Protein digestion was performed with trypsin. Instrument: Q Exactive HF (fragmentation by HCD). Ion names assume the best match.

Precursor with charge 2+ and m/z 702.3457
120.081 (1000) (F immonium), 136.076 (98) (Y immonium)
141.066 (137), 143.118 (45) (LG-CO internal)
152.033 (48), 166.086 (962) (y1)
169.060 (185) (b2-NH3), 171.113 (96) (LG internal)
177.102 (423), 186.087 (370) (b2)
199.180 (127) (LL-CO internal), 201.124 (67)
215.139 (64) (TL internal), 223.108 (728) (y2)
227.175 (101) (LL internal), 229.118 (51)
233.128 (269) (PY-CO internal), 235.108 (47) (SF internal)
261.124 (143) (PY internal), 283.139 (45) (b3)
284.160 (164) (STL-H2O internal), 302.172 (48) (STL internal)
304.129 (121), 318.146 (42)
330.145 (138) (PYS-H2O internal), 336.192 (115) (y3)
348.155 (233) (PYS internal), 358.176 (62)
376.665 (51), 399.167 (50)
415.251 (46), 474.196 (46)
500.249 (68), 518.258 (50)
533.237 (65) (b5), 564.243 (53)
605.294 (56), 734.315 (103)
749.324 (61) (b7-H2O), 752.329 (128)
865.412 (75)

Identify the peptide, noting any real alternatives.
ANPYSSFSTLLGF
P(correct): 0.99
Also possible: none close

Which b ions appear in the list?
b2, b3 and b5.

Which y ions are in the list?
y1, y2 and y3.

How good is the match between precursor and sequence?
Taking 702.3457 as the calculated m/z, the error equals 0.0 ppm.

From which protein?
NADH-ubiquinone oxidoreductase chain 5 (Mtnd5, P03921), residues 516 to 528; number of other genes with the same peptide: 4.